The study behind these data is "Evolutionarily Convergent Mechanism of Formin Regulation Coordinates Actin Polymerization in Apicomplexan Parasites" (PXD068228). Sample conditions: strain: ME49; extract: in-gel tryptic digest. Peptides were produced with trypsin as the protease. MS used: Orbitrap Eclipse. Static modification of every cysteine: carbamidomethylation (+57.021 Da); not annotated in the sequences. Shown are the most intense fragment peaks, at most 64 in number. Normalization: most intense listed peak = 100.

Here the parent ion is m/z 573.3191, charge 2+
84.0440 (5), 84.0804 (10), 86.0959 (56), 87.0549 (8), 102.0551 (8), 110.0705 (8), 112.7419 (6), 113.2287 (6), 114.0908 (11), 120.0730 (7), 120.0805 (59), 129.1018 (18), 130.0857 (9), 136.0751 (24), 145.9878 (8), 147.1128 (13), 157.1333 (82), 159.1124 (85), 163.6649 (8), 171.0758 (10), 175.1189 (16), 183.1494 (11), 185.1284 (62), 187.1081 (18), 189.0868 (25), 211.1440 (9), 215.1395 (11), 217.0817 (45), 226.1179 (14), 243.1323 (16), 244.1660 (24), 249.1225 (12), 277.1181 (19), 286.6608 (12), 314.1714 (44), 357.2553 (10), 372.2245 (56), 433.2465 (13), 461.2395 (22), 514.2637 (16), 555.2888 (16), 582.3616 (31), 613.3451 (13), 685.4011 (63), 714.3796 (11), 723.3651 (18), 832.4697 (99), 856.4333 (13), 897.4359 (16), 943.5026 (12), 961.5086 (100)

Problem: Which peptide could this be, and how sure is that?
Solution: ALEFIPNSVR (prob. 99%)

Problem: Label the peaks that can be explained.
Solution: 961.5086: y8; 832.4697: y7; 159.1124: int SV-CO; 157.1333: a2; 685.4011: y6; 185.1284: b2; 120.0805: imm(F); 86.0959: imm(L/I); 314.1714: b3; 461.2395: b4; 277.1181: int EF; 187.1081: int SV; 243.1323: int LE; 175.1189: y1; 555.2888: y5-NH3; 433.2465: a4; 249.1225: int EF-CO; 943.5026: y8-H2O; 286.6608: y5^2+; 183.1494: int IP-CO; 215.1395: int LE-CO; 211.1440: int IP; 102.0551: imm(E); 87.0549: imm(N); 84.0440: imm(E-H2O)
Looks chimeric with: DRLEVTNCFPLPQK (3+), giving 147.1128: y1; 372.2245: y3; 514.2637: b4; 582.3616: y5; 714.3796: b6